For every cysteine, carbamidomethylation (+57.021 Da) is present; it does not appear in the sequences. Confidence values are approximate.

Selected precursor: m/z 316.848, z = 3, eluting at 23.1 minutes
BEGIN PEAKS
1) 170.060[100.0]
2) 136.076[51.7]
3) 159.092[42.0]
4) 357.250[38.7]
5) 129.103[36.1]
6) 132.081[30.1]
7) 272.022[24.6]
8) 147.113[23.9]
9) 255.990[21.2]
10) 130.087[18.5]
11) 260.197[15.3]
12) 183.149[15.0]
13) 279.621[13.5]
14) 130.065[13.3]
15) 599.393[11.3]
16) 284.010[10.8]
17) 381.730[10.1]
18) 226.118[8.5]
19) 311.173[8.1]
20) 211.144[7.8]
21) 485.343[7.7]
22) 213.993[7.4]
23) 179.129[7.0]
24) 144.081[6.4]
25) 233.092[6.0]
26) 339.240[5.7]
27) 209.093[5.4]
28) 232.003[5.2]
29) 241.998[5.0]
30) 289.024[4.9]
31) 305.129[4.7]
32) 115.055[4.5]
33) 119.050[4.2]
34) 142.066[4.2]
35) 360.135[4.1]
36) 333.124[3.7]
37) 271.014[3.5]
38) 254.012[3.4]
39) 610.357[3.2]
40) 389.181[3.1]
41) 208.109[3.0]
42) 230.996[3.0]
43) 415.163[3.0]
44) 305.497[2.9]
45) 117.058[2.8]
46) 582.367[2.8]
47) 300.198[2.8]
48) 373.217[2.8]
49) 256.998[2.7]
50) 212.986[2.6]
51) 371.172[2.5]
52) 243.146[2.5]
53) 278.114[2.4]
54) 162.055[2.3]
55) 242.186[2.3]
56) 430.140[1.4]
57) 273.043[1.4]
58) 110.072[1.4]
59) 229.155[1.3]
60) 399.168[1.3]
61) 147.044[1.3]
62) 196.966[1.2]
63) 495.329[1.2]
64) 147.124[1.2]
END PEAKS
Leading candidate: WYNKPLK
Conf.: 99%
Chemical formula: C47H69N11O10 | Theoretical neutral mass: 947.5229 Da | Share of listed intensity explained: 44% | From protein: Serine/threonine-protein kinase Chk1 (CHEK1, O14757) | Location: 264-270
Fragment annotation: y1-H2O = 129.10; y1-NH3 = 130.09; imm Y = 136.08; y1 = 147.11; imm W = 159.09; y3++ = 179.13; y2-H2O = 242.19; y2 = 260.20; y5++ = 300.20; precursor-NH3+++ = 311.17; y3-H2O = 339.24; y3 = 357.25; y6-NH3++ = 373.22; y6++ = 381.73; y4 = 485.34; y5-NH3 = 582.37; y5 = 599.39

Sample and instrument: Material from Homo sapiens was analysed. The peptides come from proteins digested with trypsin. Peptide fragmentation: HCD.